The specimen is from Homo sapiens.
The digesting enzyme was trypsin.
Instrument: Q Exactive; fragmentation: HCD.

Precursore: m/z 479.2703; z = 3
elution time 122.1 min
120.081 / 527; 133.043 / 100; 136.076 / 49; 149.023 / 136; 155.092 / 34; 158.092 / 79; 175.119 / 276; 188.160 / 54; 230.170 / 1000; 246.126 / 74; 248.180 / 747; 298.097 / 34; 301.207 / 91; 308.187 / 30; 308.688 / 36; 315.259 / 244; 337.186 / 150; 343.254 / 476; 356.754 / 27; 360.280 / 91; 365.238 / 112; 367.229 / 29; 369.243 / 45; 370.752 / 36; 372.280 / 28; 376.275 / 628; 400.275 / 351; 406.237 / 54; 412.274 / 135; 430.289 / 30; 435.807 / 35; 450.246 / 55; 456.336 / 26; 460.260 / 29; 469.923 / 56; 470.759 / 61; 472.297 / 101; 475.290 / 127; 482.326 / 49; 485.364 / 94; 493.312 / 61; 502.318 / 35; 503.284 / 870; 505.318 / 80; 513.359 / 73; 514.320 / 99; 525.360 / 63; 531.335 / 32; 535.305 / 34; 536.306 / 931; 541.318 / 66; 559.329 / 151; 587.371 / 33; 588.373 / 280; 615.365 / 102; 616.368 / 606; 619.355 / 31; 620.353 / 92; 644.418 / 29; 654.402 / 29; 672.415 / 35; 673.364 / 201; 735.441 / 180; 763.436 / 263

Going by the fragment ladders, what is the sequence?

For the precursor at m/z 479.2703 in charge state 3+, the neutral mass is 1434.789 Da.

y series, read from the C-terminus, beginning at water plus a proton (19.018):
y1 376.275: +357.257 = K(+229.16)
y2 536.306: +160.031 = C(+57.02)
y3 673.364: +137.058 = H
Delta mass, final y ion to intact peptide (MH+): 762.43 = a gap, not read here

Starting from a proton (1.007), the b series reads from the N-terminus:
b1 343.254: +342.247 = L/I with the terminal +229.16
b2 503.284: +160.030 = C(+57.02)
b3 616.368: +113.084 = L/I
b4 763.436: +147.068 = F
From: last b ion; to: whole peptide (MH+ - H2O); difference: 654.35 = a gap, not read here

Spectrum assigned to [TMT6plex]-IC[Carbamidomethyl]LFHC[Carbamidomethyl]K[TMT6plex] (calc. 1434.788 Da). Note that the steps do not separate L from I.

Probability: 0.98
Fragment assignments: 230.170 whole tag | 536.306 y(2) | 503.284 b(2) | 376.275 y(1) | 616.368 b(3) | 120.081 F immonium | 343.254 b(1) | 588.373 a(3) | 763.436 b(4) | 315.259 a(1) | 673.364 y(3) | 735.441 a(4) | 337.186 y(3)^2 | 475.290 a(2) | 133.043 C(cam) immonium | 298.097 int HC[Carbamidomethyl]